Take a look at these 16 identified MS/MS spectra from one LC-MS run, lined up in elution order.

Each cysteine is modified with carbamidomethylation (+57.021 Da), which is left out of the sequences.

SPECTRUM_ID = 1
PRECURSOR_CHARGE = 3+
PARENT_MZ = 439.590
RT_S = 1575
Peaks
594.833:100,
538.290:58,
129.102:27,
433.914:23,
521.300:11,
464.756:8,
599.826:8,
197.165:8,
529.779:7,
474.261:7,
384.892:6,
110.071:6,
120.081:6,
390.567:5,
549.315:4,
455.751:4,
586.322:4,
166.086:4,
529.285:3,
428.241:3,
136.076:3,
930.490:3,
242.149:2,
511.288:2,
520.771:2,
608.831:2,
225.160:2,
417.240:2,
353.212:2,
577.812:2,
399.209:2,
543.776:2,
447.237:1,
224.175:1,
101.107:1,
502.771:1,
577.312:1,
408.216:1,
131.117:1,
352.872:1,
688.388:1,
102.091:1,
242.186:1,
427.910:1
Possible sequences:
- KLQNQRGGRIF, probability 99%
Peak annotations: 101.107: a1, 120.081: imm(F), 166.086: y1, 224.175: b2-H2O, 225.160: b2-NH3, 242.149: internal LQ, 242.186: b2, 353.212: y6^2+, 399.209: internal NQR, 417.240: y7^2+, 433.914: p-NH3^3+, 474.261: y8^2+, 511.288: b9-NH3^2+, 529.779: y9-NH3^2+, 538.290: y9^2+, 549.315: y5, 586.322: y10-NH3^2+, 594.833: y10^2+, 688.388: y6-NH3, 930.490: y8-NH3

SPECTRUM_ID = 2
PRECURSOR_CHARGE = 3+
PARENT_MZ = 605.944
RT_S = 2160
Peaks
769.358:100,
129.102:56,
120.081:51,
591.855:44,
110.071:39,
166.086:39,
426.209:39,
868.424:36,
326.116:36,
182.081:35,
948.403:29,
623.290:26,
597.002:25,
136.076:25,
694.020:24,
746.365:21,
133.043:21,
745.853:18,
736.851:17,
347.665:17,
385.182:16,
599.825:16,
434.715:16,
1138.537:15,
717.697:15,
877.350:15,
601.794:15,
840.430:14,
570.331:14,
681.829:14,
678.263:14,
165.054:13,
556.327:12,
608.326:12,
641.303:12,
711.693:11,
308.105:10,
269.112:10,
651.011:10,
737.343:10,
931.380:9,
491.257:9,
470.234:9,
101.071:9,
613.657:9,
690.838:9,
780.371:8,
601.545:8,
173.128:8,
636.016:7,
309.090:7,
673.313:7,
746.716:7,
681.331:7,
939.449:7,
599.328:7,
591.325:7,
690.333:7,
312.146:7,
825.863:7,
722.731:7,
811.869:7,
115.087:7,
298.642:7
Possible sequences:
- RGPN[Deamidated]GASAGVAAQHSQCF, probability 95%
Peak annotations: 101.071: imm(Q), 110.071: imm(H), 120.081: imm(F), 133.043: imm(C(cam)), 166.086: y1, 308.105: y2-H2O, 312.146: b7-H2O^2+, 326.116: y2, 347.665: b8-H2O^2+, 385.182: b9^2+, 426.209: b4, 434.715: b10^2+, 470.234: b11^2+, 623.290: b7-H2O, 641.303: b7, 673.313: b15-NH3^2+, 678.263: y5, 681.829: b15^2+, 736.851: b16-H2O^2+, 737.343: b16-NH3^2+, 745.853: b16^2+, 769.358: b9, 825.863: b17^2+, 840.430: a10, 868.424: b10, 877.350: y7, 931.380: y8-NH3, 939.449: b11, 948.403: y8

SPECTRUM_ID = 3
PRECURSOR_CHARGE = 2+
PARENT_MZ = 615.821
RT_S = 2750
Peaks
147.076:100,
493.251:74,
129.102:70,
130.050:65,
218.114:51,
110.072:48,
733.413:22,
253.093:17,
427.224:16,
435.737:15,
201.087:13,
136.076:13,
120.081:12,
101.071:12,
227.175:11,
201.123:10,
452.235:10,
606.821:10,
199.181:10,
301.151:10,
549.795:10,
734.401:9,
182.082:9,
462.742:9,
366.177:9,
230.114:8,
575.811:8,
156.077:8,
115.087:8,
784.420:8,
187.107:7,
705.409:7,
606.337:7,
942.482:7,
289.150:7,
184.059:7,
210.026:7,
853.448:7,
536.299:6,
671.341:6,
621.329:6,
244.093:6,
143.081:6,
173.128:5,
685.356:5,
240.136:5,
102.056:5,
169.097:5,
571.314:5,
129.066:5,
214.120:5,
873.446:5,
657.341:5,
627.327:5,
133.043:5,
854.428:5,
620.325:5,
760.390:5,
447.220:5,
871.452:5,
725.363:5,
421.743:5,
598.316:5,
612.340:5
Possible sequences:
- ILDQTNVSAAAQ, probability 99%
Peak annotations: 101.071: imm(Q), 129.066: y1-H2O, 130.050: y1-NH3, 147.076: y1, 199.181: a2, 201.087: y2-NH3, 214.120: internal AAA, 218.114: y2, 227.175: b2, 230.114: internal SAA, 289.150: y3, 301.151: internal NVS, 447.220: y5, 571.314: b5, 685.356: b6, 784.420: b7, 853.448: b8-H2O, 854.428: b8-NH3, 871.452: b8, 942.482: b9

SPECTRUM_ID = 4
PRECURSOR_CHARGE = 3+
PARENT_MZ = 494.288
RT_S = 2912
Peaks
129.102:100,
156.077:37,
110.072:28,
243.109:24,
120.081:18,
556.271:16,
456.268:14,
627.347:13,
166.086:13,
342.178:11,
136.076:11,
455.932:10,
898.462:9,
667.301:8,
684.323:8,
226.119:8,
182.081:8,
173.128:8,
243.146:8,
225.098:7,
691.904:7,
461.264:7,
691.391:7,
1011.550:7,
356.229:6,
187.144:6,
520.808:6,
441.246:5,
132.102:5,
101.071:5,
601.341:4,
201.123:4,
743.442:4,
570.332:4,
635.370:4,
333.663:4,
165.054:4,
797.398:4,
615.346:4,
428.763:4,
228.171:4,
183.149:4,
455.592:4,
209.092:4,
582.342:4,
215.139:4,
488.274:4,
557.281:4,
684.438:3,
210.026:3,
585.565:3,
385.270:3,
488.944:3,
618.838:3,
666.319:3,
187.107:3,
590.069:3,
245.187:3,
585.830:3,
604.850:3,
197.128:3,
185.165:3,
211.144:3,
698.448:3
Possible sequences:
- VKNKITLQDVVSH, probability 99%
Peak annotations: 101.071: imm(Q), 110.072: imm(H), 156.077: y1, 187.107: internal VS, 187.144: internal IT-CO, 197.128: internal IT-H2O, 211.144: b2-NH3, 215.139: internal IT, 225.098: y2-H2O, 228.171: b2, 243.109: y2, 243.146: internal KN, 333.663: y6-H2O^2+, 342.178: y3, 356.229: internal NKI, 441.246: y4, 461.264: y12^3+, 520.808: b9^2+, 556.271: y5, 618.838: y11-NH3^2+, 627.347: y11^2+, 666.319: y6-H2O, 667.301: y6-NH3, 684.323: y6, 684.438: b6, 691.391: y12^2+, 898.462: y8, 1011.550: y9

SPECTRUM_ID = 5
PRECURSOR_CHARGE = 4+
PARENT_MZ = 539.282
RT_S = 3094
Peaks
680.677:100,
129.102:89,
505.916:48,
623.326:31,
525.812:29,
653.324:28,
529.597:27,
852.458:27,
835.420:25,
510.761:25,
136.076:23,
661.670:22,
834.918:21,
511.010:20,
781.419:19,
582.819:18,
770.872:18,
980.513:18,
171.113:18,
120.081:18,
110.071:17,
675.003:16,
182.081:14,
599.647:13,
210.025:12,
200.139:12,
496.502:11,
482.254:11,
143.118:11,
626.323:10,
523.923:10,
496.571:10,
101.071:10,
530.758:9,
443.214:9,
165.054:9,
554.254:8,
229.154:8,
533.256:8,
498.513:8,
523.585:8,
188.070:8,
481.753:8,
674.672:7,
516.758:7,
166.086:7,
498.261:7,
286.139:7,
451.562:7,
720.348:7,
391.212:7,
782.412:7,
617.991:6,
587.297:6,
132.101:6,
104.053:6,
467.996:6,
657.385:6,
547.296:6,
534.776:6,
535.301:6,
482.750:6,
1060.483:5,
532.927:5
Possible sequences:
- LGDAKKTCDALQAKVRESY at M+1, probability 99%
Peak annotations: 101.071: imm(Q), 136.076: imm(Y), 143.118: a2, 171.113: b2, 182.081: y1, 200.139: internal AK, 286.139: b3, 391.212: y6^2+, 481.753: y8-H2O^2+, 482.254: y8-H2O^2+ 13C, 496.502: y17^4+, 510.761: y18^4+, 511.010: y18^4+ 13C, 530.758: b10^2+, 534.776: p-NH3^4+, 547.296: y9^2+, 554.254: y4, 582.819: y10^2+, 587.297: b11^2+, 599.647: y15^3+, 623.326: y16^3+, 653.324: y5, 661.670: y17^3+, 680.677: y18^3+, 720.348: y12^2+, 770.872: y13^2+, 781.419: y6, 834.918: y14^2+, 835.420: y7-NH3, 852.458: y7, 980.513: y8

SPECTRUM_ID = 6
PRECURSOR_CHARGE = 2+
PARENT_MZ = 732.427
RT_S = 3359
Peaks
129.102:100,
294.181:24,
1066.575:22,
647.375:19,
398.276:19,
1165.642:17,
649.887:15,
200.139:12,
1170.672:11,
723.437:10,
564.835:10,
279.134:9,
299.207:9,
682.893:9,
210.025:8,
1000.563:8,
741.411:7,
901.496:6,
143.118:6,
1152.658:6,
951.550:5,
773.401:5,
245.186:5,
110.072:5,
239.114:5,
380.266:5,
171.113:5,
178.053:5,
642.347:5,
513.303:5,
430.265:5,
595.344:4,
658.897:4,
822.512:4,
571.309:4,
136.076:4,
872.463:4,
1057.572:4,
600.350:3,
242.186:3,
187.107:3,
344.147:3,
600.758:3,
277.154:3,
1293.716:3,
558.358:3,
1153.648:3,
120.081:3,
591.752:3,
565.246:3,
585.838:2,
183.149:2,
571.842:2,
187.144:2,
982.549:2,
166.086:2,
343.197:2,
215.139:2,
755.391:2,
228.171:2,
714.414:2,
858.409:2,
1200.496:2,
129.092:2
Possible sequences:
- VAKVDEVKSTIKF, probability 99%
Peak annotations: 120.081: imm(F), 143.118: a2, 166.086: y1, 171.113: b2, 187.144: internal TI-CO, 200.139: internal AK, 215.139: internal TI, 228.171: internal KV, 242.186: internal IK, 277.154: y2-NH3, 294.181: y2, 299.207: b3, 343.197: internal KVD, 344.147: internal VDE, 380.266: b4-H2O, 398.276: b4, 430.265: internal KSTI, 513.303: b5, 585.838: b11^2+, 595.344: y5, 642.347: b6, 647.375: y11^2+, 649.887: b12^2+, 682.893: y12^2+, 723.437: y6, 741.411: b7, 822.512: y7, 951.550: y8, 1066.575: y9, 1152.658: b11-H2O, 1153.648: b11-NH3, 1165.642: y10, 1170.672: b11

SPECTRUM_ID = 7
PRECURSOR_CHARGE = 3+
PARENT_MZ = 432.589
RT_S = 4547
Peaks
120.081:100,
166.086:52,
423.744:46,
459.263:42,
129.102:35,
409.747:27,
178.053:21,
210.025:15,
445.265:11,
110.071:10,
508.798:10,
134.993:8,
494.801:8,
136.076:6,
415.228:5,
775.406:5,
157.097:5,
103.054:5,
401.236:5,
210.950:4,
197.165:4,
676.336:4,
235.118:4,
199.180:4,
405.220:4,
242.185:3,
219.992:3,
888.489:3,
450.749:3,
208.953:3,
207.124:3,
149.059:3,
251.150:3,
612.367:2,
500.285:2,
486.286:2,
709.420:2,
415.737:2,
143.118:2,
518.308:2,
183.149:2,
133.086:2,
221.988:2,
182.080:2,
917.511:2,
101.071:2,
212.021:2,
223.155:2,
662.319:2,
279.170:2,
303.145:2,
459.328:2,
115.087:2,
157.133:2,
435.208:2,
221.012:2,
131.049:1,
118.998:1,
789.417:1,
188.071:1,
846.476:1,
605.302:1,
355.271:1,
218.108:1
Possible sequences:
- KILEQPHAVLF at M+1, probability 99%
Peak annotations: 101.071: imm(Q), 110.071: imm(H), 120.081: imm(F), 166.086: y1, 207.124: internal PH-CO, 235.118: internal PH, 242.185: b2, 279.170: y2, 355.271: b3, 415.228: b7-NH3^2+, 423.744: b7^2+, 450.749: b8-NH3^2+, 459.263: b8^2+, 500.285: b9-NH3^2+, 508.798: b9^2+, 518.308: internal PHAVL, 612.367: b5, 709.420: b6, 846.476: b7, 917.511: b8

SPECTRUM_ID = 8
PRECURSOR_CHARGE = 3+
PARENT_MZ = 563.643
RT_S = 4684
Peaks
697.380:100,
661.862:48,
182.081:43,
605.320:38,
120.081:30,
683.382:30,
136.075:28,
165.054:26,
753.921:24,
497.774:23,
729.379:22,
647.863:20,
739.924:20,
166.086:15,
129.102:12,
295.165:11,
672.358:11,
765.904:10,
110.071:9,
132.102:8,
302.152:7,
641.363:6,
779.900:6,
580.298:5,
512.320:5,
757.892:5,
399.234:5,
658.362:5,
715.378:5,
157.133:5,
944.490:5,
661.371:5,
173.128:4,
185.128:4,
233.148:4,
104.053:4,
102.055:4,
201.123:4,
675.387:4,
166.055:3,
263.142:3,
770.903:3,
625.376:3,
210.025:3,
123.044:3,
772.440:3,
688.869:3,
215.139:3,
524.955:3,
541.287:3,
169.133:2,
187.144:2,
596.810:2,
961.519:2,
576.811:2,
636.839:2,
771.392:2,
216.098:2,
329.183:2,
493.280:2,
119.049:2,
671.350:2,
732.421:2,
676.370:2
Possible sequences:
- RLEVRAGPDSAGIALY at M+1, probability 99%
Peak annotations: 102.055: imm(E), 136.075: imm(Y), 157.133: internal IA-CO, 182.081: y1, 185.128: internal IA, 216.098: internal SAG, 295.165: y2, 329.183: internal SAGI, 399.234: b3, 497.774: b9^2+, 541.287: b10^2+, 576.811: b11^2+, 596.810: b12-NH3^2+, 605.320: b12^2+, 661.862: b13^2+, 676.370: y7-H2O, 688.869: b14-NH3^2+, 697.380: b14^2+, 753.921: b15^2+, 757.892: y15-NH3^2+

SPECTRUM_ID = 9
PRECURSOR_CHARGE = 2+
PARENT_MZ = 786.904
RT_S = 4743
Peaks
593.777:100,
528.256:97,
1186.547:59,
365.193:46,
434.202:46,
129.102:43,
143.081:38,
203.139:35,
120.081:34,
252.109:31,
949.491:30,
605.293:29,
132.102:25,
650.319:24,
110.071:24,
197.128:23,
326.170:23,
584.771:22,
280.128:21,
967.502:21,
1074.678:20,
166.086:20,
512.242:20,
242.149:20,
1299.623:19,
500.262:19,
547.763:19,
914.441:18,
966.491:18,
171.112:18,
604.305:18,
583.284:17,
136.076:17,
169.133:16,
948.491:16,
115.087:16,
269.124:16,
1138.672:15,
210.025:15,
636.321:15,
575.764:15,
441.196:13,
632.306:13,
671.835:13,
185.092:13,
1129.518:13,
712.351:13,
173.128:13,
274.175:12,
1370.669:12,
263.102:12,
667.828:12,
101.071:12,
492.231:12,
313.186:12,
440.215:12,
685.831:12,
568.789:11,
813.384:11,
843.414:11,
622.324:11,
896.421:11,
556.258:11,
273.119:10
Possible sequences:
- GGHLYPSTTSQGLAAL, probability 99%
Peak annotations: 101.071: imm(Q), 110.071: imm(H), 115.087: internal AA-CO, 132.102: y1, 136.076: imm(Y), 143.081: internal AA, 171.112: internal GL, 185.092: internal PS, 203.139: y2, 242.149: internal GLA, 252.109: b3, 273.119: internal SQG, 274.175: y3, 313.186: internal GLAA, 365.193: b4, 492.231: b10-H2O^2+, 500.262: a5, 528.256: b5, 556.258: b11-H2O^2+, 584.771: b12-H2O^2+, 593.777: b12^2+, 650.319: b13^2+, 685.831: b14^2+, 813.384: b8, 896.421: b9-H2O, 914.441: b9, 948.491: y10, 1129.518: b11, 1186.547: b12, 1299.623: b13, 1370.669: b14

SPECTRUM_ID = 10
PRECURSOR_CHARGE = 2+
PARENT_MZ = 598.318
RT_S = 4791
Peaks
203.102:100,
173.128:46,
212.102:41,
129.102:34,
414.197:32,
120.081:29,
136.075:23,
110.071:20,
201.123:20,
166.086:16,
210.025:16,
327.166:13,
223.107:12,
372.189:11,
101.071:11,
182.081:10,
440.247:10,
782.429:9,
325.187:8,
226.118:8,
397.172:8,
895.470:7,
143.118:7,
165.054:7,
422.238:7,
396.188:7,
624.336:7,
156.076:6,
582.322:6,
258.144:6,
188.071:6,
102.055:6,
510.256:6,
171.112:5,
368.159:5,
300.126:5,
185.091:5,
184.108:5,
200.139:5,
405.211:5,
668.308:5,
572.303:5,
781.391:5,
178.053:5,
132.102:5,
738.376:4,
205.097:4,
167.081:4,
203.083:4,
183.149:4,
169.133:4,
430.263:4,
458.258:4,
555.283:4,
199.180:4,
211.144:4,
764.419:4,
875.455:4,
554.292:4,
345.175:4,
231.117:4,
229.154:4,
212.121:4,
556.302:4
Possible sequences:
- SISGLNPLPNPS, probability 99%
Peak annotations: 143.118: internal GL-CO, 171.112: internal GL, 173.128: a2, 183.149: internal PL-CO, 184.108: internal NP-CO, 185.091: y2-H2O, 201.123: b2, 203.102: y2, 211.144: internal PL, 212.102: internal NP, 258.144: internal ISG, 325.187: internal LNP, 327.166: b4-H2O, 345.175: b4, 372.189: internal SGLN, 396.188: y4-H2O, 397.172: y4-NH3, 414.197: y4, 422.238: internal NPLP, 430.263: a5, 440.247: b5-H2O, 458.258: b5, 510.256: y5-NH3, 554.292: b6-H2O, 555.283: b6-NH3, 572.303: b6, 624.336: y6, 738.376: y7, 764.419: b8-H2O, 782.429: b8

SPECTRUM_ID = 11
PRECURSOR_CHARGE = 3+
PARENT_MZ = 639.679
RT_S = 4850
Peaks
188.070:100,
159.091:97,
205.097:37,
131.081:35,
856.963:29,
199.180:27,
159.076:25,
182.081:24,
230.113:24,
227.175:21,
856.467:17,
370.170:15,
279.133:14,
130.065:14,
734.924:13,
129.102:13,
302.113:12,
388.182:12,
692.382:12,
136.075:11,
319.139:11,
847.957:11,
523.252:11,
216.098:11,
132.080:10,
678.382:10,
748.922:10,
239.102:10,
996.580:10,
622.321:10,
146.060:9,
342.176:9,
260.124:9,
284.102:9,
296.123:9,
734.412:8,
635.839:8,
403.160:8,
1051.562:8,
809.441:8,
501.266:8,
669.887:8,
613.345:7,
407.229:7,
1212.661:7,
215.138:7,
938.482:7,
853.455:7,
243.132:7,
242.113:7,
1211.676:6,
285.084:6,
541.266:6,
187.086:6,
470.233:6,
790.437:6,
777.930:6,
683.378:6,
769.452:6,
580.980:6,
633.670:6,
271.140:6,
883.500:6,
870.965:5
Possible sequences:
- SATQIQVKREELITNW at M+1, probability 99%
Peak annotations: 131.081: a2, 159.076: b2, 159.091: imm(W), 187.086: y1-H2O, 205.097: y1, 242.113: b3-H2O, 260.124: b3, 302.113: y2-NH3, 319.139: y2, 370.170: b4-H2O, 388.182: b4, 403.160: y3-NH3, 501.266: b5, 633.670: p-NH3^3+, 635.839: b11^2+, 683.378: b12-H2O^2+, 692.382: b12^2+, 748.922: b13^2+, 790.437: b14-H2O^2+, 847.957: b15-NH3^2+, 856.467: b15^2+, 856.963: b15^2+ 13C, 870.965: y14-NH3^2+

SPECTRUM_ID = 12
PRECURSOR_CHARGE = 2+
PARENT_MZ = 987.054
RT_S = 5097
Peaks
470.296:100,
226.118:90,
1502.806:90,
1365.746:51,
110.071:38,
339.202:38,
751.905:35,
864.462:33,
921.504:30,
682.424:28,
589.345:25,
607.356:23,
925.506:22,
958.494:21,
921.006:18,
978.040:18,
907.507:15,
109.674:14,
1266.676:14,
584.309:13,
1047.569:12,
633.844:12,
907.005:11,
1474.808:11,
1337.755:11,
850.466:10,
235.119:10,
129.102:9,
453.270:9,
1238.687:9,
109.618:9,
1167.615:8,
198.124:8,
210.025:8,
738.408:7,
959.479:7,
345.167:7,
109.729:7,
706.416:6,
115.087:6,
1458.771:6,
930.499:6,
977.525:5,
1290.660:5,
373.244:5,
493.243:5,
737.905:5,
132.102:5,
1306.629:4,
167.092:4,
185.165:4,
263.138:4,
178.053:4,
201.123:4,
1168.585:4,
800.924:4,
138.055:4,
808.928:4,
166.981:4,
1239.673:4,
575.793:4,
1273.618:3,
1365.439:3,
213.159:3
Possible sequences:
- VLVRVDQDQNVVHPQLL at M+1, probability 99%
Peak annotations: 110.071: imm(H), 132.102: y1, 185.165: a2, 198.124: internal PQ-CO, 213.159: b2, 226.118: internal PQ, 235.119: internal HP, 339.202: internal PQL, 373.244: y3, 453.270: y4-NH3, 470.296: y4, 575.793: b10-NH3^2+, 584.309: b10^2+, 607.356: y5, 633.844: b11^2+, 682.424: b6, 751.905: b13^2+, 864.462: b15^2+, 907.507: b8-H2O, 921.006: b16^2+, 921.504: b16^2+ 13C, 925.506: b8, 978.040: p-NH3^2+, 1167.615: b10, 1238.687: a11, 1266.676: b11, 1337.755: a12, 1365.746: b12, 1474.808: a13, 1502.806: b13

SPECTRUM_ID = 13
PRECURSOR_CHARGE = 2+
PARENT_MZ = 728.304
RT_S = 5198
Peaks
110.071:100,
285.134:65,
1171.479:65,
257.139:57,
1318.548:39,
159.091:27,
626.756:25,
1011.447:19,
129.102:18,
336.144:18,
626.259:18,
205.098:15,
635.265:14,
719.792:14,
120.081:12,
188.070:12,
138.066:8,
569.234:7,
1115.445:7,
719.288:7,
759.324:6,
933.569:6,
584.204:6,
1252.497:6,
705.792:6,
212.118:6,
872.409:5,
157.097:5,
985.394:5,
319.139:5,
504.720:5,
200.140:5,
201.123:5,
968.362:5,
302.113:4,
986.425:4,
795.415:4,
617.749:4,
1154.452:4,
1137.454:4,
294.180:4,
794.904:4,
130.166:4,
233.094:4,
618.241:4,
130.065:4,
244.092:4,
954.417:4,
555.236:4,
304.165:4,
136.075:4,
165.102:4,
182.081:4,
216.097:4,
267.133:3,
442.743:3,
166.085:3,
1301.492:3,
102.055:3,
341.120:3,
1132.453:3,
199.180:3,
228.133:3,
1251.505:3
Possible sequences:
- HFCGGSLINENW with a sodium ion in place of a proton (+21.982 Da) (unlocalised), probability 90%
Peak annotations: 110.071: imm(H), 120.081: imm(F), 159.091: imm(W), 200.140: internal IN-CO, 201.123: internal SL, 205.098: y1, 228.133: internal IN, 257.139: a2, 285.134: b2, 302.113: y2-NH3, 319.139: y2, 569.234: b10^2+, 584.204: y4, 617.749: b11-NH3^2+, 626.259: b11^2+, 626.756: b11^2+ 13C, 719.792: p-NH3^2+, 759.324: b7, 872.409: b8, 954.417: y8, 1011.447: y9, 1137.454: b10, 1154.452: y10-NH3, 1171.479: y10, 1251.505: b11, 1318.548: y11

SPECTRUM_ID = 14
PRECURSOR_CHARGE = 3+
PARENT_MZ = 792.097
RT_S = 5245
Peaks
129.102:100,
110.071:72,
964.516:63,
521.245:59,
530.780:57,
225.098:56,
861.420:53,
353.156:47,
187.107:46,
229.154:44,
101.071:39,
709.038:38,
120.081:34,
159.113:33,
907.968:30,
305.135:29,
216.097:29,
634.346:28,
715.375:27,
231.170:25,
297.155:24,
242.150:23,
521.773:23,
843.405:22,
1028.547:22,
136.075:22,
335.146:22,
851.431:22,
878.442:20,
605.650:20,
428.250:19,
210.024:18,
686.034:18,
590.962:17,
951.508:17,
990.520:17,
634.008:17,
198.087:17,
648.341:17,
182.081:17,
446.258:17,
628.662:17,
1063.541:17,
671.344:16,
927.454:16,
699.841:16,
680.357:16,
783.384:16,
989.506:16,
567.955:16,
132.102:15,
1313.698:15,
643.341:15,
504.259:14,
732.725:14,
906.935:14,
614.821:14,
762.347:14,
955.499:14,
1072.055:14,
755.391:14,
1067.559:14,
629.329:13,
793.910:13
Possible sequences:
- HSQPAPGSVKAPAKTEDLIQSVL at M+1, probability 99%
Peak annotations: 101.071: imm(Q), 110.071: imm(H), 132.102: y1, 159.113: internal SV-CO, 187.107: internal SV, 198.087: internal SQ-H2O, 216.097: internal SQ, 225.098: b2, 231.170: y2, 242.150: internal IQ, 297.155: internal QPA, 335.146: b3-H2O, 353.156: b3, 428.250: y4-H2O, 446.258: y4, 521.245: b5, 521.773: b11-H2O^2+, 530.780: b11^2+, 614.821: b13^2+, 762.347: b8, 793.910: b16^2+, 843.405: b9-H2O, 851.431: b17^2+, 861.420: b9, 907.968: b18^2+, 955.499: b19-H2O^2+, 964.516: b19^2+, 989.506: b10, 1028.547: b20^2+, 1063.541: b21-NH3^2+, 1072.055: b21^2+

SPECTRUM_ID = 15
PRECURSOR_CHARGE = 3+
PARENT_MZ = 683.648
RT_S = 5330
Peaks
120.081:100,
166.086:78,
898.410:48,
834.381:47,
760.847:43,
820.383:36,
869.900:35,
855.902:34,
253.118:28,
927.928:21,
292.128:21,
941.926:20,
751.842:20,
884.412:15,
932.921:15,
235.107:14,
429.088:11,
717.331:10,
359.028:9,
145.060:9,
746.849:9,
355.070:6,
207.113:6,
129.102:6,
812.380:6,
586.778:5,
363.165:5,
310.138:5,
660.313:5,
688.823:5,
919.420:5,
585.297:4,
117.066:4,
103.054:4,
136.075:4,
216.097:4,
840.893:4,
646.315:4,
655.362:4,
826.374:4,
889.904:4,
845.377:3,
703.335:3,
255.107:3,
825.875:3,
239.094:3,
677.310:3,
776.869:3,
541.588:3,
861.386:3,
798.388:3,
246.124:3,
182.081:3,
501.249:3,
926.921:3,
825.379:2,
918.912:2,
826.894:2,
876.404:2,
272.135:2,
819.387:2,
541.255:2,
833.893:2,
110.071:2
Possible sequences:
- DRAIEMERGNFGGSFAGSF at M+1, probability 99%
Peak annotations: 117.066: internal GS-CO, 120.081: imm(F), 145.060: internal GS, 166.086: y1, 216.097: internal AGS, 235.107: y2-H2O, 253.118: y2, 255.107: b2-NH3, 272.135: b2, 292.128: y3-H2O, 310.138: y3, 363.165: y4-H2O, 501.249: b8^2+, 585.297: b5, 586.778: b10^2+, 660.313: b11^2+, 677.310: p-H2O^3+, 688.823: b12^2+, 717.331: b13^2+, 751.842: b14-H2O^2+, 760.847: b14^2+, 825.379: b15-H2O^2+, 825.875: b15-NH3^2+, 826.374: b15-NH3^2+ 13C, 834.381: b15^2+, 845.377: b7, 861.386: b16-NH3^2+, 869.900: b16^2+, 889.904: b17-NH3^2+, 898.410: b17^2+, 932.921: b18-H2O^2+, 941.926: b18^2+

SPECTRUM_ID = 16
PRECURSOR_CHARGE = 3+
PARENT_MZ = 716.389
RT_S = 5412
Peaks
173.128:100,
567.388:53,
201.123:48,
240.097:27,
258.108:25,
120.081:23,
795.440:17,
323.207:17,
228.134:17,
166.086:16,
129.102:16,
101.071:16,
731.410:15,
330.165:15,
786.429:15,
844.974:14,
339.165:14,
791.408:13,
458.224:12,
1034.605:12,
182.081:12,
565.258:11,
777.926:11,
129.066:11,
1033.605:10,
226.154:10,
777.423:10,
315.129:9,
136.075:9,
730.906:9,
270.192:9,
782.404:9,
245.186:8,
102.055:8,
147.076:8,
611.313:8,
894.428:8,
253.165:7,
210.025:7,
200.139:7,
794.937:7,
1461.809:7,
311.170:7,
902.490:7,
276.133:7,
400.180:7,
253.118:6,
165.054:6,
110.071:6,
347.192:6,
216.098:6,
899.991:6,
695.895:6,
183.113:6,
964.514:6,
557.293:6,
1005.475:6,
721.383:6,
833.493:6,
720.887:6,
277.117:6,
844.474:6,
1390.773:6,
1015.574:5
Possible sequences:
- SLEQVQADQISLHEPPKLL at M+2, probability 95%
Peak annotations: 101.071: imm(Q), 102.055: imm(E), 110.071: imm(H), 173.128: a2, 183.113: b2-H2O, 201.123: b2, 245.186: y2, 315.129: internal QAD, 323.207: internal PPK, 330.165: b3, 458.224: b4, 557.293: b5, 567.388: y5, 730.906: y13^2+, 731.410: y13^2+ 13C, 786.429: y14-NH3^2+, 794.937: y14^2+, 795.440: y14^2+ 13C, 833.493: y7, 844.474: y15^2+, 844.974: y15^2+ 13C, 899.991: y16-NH3^2+, 964.514: y17-NH3^2+, 1033.605: y9, 1034.605: y9 13C

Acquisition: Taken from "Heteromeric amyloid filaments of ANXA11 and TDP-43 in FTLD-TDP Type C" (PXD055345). Sampled organism(s): Homo sapiens. Conditions of this sample: material: prefrontal cortex, sarkosyl-insoluble filament extract; clinical group: FTLD-TDP type C; extract: sarkosyl-insoluble, chymotrypsin digest; fraction: 4. Digested with chymotrypsin. Fragmentation by HCD; spectra measured on Q Exactive Plus.